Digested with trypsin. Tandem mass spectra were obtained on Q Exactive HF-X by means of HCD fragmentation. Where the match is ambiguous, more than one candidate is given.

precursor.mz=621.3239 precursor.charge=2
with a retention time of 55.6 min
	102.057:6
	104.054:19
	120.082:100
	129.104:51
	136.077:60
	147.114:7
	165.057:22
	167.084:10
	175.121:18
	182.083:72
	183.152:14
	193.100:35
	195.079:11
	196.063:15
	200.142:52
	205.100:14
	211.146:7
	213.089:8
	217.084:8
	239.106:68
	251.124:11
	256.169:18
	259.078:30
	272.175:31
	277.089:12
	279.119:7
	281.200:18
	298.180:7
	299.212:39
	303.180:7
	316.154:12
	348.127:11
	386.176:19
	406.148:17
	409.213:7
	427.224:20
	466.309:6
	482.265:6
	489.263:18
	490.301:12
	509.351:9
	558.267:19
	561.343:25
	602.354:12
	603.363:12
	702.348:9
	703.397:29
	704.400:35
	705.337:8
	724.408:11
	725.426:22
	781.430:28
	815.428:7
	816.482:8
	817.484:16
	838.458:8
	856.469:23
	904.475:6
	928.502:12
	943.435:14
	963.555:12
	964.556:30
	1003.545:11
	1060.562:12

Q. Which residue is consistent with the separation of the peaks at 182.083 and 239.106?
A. Gap of 57.023 observed, consistent with residue mass 57.021 for glycine (G).

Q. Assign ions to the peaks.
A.
mz,ion
102.057,E immonium
104.054,M immonium
120.082,F immonium
136.077,Y immonium
182.083,y_1
183.152,internal PL-CO
200.142,b_2
205.100,internal FG
211.146,internal PL
217.084,internal SE
239.106,y_2
251.124,internal MF-CO
279.119,internal MF
281.200,b_3-H2O
298.180,internal PLS
299.212,b_3
348.127,internal SEM
386.176,y_3
427.224,internal PLSE
509.351,b_5
558.267,internal PLSEM
705.337,internal PLSEMF
725.426,b_7
838.458,b_8-H2O
856.469,b_8
943.435,y_8
1003.545,b_9
1060.562,b_10

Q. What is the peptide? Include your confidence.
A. AKVPLSEMFGY 99%

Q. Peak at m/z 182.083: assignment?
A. The ion y_1 accounts for m/z 182.083: the last residue (Y), charge 1+.

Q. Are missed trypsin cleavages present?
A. Count: 1. Location: after K2.

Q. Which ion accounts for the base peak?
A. The ion F immonium accounts for m/z 120.082: the immonium ion of phenylalanine.